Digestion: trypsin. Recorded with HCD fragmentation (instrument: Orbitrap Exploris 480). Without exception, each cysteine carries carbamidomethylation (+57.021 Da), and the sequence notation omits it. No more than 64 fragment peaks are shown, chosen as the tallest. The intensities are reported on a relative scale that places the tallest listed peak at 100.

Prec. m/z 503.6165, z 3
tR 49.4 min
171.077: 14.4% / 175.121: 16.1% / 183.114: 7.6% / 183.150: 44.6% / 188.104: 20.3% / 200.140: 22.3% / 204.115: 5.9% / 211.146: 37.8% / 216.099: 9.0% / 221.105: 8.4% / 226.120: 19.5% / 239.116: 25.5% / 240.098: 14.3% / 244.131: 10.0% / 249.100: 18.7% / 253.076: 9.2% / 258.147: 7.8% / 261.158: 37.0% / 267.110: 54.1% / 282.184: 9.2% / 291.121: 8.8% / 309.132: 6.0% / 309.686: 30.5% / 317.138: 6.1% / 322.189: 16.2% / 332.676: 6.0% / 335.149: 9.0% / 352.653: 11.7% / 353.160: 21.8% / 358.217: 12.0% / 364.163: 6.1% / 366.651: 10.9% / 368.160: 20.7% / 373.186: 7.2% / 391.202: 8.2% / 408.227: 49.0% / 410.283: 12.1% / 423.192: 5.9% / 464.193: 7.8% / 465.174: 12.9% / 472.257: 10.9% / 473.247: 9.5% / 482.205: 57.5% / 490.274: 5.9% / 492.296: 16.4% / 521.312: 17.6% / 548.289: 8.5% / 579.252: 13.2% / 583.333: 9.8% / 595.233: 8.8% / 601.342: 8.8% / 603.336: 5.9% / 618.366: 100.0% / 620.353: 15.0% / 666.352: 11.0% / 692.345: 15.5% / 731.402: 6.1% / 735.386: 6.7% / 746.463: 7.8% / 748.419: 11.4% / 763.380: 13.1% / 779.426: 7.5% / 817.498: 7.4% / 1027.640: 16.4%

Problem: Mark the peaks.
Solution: [(261.158, "y2"), (408.227, "y3"), (521.312, "y4"), (618.366, "y5"), (309.686, "y5++"), (746.463, "y6"), (817.498, "y7"), (1027.640, "y9"), (216.099, "b2"), (353.160, "b3"), (482.205, "b4"), (579.252, "b5"), (692.345, "b6"), (763.380, "b7"), (244.131, "y2-NH3"), (391.202, "y3-NH3"), (601.342, "y5-NH3"), (335.149, "b3-H2O"), (464.193, "b4-H2O"), (465.174, "b4-NH3"), (373.186, "b7-H2O++"), (188.104, "a2"), (735.386, "a7"), (183.150, "PL-CO internal"), (200.140, "AK internal"), (211.146, "PL internal"), (221.105, "TH-H2O internal"), (239.116, "TH internal"), (249.100, "HE-H2O internal"), (267.110, "HE internal"), (282.184, "PLA internal"), (358.217, "PIF internal"), (364.163, "HEP internal"), (368.160, "THE internal"), (410.283, "PLAK internal"), (472.257, "PIFN internal")]

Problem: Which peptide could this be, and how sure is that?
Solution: NTHEPLAKPIFNK (prob. 99%)